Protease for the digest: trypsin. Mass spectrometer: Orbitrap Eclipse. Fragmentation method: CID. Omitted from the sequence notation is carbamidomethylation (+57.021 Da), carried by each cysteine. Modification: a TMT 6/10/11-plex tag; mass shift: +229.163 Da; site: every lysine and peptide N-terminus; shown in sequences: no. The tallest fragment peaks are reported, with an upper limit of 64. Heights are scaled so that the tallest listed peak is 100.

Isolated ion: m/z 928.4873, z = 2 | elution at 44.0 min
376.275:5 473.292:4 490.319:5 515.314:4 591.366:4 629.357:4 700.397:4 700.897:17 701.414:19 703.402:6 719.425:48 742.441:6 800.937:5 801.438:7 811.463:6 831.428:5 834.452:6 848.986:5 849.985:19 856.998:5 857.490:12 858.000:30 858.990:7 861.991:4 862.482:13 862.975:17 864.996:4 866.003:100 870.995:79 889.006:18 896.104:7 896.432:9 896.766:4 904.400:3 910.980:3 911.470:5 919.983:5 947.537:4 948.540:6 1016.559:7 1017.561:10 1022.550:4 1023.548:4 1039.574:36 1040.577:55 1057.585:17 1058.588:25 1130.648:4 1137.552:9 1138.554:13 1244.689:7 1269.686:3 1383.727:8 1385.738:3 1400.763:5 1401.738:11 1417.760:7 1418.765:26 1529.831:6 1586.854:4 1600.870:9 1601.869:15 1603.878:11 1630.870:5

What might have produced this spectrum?
ERNIS[Phospho]IDQTNK (very high)

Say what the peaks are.
- 376.28: y1
- 473.29: y2-NH3
- 490.32: y2
- 515.31: b2
- 591.37: y3
- 629.36: b3
- 700.40: y10-H3PO4^2+
- 701.41: y4-H2O
- 719.43: y4
- 742.44: b4
- 811.46: b5-H3PO4
- 834.45: y5
- 919.98: prec-NH3^2+
- 947.54: y6
- 1016.56: y7-H3PO4
- 1039.57: b7-H3PO4
- 1137.55: b7

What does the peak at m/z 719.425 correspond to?
mz=719.425; ion=y4; description=the last 4 residues (QTNK), charge 1+

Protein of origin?
phosphoinositide 5-phosphatase (PF3D7_0705500, Q8IC15), residues 2642 to 2652.

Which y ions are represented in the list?
y1, y2, y3, y4, y5 and y6.